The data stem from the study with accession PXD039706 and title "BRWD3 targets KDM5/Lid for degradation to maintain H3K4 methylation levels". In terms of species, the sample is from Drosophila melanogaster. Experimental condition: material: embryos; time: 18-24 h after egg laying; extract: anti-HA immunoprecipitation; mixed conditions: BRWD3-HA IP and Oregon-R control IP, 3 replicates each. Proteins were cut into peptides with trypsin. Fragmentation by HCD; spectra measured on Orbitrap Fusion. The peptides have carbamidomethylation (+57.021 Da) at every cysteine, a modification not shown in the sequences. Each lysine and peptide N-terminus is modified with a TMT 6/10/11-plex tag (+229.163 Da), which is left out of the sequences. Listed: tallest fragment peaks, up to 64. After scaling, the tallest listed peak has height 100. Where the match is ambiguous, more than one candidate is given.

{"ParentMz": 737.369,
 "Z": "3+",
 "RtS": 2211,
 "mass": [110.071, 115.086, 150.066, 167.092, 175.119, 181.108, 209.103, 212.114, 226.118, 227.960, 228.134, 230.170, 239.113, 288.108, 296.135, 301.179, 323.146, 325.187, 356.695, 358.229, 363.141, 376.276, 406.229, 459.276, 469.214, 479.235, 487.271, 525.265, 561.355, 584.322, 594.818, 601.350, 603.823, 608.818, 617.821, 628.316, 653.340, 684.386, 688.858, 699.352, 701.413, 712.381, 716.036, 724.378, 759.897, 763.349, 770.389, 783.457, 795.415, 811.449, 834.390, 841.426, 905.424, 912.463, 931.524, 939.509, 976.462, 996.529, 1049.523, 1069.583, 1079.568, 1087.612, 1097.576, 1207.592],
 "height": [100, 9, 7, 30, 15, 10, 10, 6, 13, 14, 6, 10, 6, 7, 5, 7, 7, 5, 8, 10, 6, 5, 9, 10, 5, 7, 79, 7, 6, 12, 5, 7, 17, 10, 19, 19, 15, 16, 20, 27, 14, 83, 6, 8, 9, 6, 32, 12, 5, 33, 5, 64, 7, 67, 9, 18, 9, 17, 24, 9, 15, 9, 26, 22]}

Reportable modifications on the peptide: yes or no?
Yes. Present: deamidation on Q3 and oxidation on M19.

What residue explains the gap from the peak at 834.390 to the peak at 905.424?
Observed difference: 71.034. Matching residue: alanine (A). Residue mass: 71.037.

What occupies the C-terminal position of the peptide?
Arginine, symbol R.

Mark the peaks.
mz,ion
175.119,y1
763.349,y7
834.390,y8
905.424,y9
976.462,y10
358.229,b2
487.271,b3
584.322,b4
712.381,b5
811.449,b6
939.509,b7
996.529,b8
1097.576,b9
617.821,b10++
653.340,b11++
688.858,b12++
724.378,b13++
759.897,b14++
795.415,b15++
628.316,y6-CH4SO
699.352,y7-CH4SO
770.389,y8-CH4SO
841.426,y9-CH4SO
912.463,y10-CH4SO
1049.523,y11-CH4SO
1207.592,y13-CH4SO
1079.568,b9-H2O
608.818,b10-H2O++
459.276,a3
684.386,a5
783.457,a6
1069.583,a9
716.036,p-CH4SO+++
181.108,internal-HA-CO
209.103,internal-HA
226.118,internal-PQ
228.134,internal-QV
239.113,internal-TH
296.135,internal-GTH
325.187,internal-PQV
110.071,imm(H)
230.170,whole tag

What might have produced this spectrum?
1. GAQ[Deamidated]PQVQGTHAAAAAANNM[Oxidation]R (high)

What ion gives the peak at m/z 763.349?
Peak at m/z 763.349, assigned y7: the last 7 residues (AAANNMR), charge 1+.

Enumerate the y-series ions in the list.
y1, y7, y8, y9 and y10.